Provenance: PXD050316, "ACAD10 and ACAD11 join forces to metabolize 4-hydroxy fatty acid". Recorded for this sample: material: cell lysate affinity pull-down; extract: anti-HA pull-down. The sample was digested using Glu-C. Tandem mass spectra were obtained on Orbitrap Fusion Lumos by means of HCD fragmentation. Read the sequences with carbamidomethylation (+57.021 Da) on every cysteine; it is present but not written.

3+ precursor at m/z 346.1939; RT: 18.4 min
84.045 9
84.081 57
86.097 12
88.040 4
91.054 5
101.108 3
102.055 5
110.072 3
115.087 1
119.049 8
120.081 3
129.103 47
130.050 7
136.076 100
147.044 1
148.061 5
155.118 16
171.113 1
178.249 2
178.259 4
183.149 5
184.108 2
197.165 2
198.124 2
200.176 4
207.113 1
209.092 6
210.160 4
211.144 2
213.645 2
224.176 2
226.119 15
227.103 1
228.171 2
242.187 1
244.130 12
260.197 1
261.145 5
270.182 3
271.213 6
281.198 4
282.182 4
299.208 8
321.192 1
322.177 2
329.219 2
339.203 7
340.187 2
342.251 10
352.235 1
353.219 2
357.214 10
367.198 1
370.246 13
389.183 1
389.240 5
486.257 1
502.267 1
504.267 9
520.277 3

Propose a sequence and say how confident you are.
1. KVAAYDKLE | very strong, 99%

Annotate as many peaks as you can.
148.061: y1, 261.145: y2, 389.240: y3, 504.267: y4, 228.171: b2, 299.208: b3, 370.246: b4, 130.050: y1-H2O, 486.257: y4-H2O, 210.160: b2-H2O, 211.144: b2-NH3, 281.198: b3-H2O, 282.182: b3-NH3, 352.235: b4-H2O, 353.219: b4-NH3, 101.108: a1, 200.176: a2, 271.213: a3, 342.251: a4, 340.187: precursor-H2O(3+), 171.113: int. VA, 242.187: int. KL, 244.130: int. DK, 357.214: int. DKL, 520.277: int. YDKL, 84.045: immonium E-H2O, 84.081: immonium K-NH3, 86.097: immonium L/I, 88.040: immonium D, 102.055: immonium E, 136.076: immonium Y